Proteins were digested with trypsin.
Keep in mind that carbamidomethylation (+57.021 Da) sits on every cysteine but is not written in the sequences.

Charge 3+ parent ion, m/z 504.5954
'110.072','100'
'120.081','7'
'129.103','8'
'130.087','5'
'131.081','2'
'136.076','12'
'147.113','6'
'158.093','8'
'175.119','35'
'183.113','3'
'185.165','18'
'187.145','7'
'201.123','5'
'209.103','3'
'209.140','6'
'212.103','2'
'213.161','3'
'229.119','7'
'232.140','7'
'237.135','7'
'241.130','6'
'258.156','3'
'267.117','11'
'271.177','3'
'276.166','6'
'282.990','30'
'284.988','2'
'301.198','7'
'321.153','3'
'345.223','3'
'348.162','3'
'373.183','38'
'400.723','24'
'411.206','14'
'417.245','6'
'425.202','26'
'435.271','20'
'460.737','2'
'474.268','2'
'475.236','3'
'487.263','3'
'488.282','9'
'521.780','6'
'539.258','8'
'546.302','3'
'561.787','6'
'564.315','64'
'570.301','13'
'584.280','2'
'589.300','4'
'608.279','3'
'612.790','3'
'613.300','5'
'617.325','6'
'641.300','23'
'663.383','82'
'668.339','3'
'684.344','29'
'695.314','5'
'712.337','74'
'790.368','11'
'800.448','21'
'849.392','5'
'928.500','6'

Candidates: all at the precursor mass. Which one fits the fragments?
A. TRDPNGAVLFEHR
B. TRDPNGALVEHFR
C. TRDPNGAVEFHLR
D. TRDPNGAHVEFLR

D fits best.

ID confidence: confident
Peak labels:
* 175.119 = y1 +R
* 435.271 = y3 +FL
* 564.315 = y4 +E
* 663.383 = y5 +V
* 800.448 = y6 +H
* 400.723 = y6++
* 928.500 = y8 +GA
* 521.780 = y9++ +N
* 570.301 = y10++ +P
* 258.156 = b2 +TR
* 373.183 = b3 +D
* 584.280 = b5 +PN
* 641.300 = b6 +G
* 321.153 = b6++
* 712.337 = b7 +A
* 849.392 = b8 +H
* 425.202 = b8++
* 539.258 = b10++ +VE
* 612.790 = b11++ +F
* 158.093 = y1-NH3
* 271.177 = y2-NH3
* 546.302 = y4-H2O
* 561.787 = y10-NH3++
* 241.130 = b2-NH3
* 695.314 = b7-NH3
* 348.162 = b7-NH3++
* 684.344 = a7
* 201.123 = internal VE-CO
* 209.103 = internal AH
* 209.140 = internal HV-CO
* 212.103 = internal PN
* 229.119 = internal VE
* 237.135 = internal HV
* 110.072 = immonium H
* 120.081 = immonium F